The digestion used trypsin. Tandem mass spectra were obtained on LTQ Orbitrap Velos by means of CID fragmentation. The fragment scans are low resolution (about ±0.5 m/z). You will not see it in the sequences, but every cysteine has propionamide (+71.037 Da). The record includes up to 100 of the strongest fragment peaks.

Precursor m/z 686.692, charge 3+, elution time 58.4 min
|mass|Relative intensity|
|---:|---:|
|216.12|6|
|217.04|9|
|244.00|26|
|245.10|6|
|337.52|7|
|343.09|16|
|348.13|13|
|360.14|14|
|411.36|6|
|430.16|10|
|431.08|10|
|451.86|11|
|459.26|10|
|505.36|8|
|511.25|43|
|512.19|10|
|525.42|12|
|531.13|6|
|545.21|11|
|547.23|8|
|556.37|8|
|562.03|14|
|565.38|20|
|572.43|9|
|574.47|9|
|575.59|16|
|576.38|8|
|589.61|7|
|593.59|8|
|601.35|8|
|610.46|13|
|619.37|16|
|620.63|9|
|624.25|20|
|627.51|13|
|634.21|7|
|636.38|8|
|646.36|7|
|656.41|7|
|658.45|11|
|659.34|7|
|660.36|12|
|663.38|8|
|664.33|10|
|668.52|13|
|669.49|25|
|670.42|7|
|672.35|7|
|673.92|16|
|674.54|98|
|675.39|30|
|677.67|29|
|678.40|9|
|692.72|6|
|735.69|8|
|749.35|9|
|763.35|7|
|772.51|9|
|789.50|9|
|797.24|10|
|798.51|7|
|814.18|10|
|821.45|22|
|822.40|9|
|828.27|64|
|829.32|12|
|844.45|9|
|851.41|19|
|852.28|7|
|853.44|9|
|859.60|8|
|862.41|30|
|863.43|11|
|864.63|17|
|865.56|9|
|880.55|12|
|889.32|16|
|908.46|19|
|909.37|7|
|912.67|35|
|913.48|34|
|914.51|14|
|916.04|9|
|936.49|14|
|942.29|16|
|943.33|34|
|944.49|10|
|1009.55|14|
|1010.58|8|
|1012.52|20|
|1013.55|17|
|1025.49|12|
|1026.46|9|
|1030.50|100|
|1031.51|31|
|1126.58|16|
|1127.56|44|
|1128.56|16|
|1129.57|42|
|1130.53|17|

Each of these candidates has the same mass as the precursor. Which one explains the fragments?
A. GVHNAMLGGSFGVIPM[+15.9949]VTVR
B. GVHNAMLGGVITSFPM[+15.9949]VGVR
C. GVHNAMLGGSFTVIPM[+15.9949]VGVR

Option B, GVHNAMLGGVITSFPM[+15.9949]VGVR. Match counts for b and y ions: 6 for A, 19 for B and 10 for C.

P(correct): 0.99
Interpreted peaks: 411.36 y_7(2+), 430.16 y_4, 505.36 y_9(2+), 525.42 b_11(2+), 562.03 y_10(2+), 610.46 b_6 or b_13-18(2+), 619.37 b_13(2+), 656.41 y_6-18, 668.52 y_13(2+), 674.54 y_6, 675.39 y_6 iso1, 692.72 b_14(2+), 763.35 b_8-17, 821.45 y_7, 822.40 y_7 iso1, 864.63 b_17(2+), 908.46 y_8, 909.37 y_8 iso1, 936.49 b_10, 1009.55 y_9, 1010.58 y_9 iso1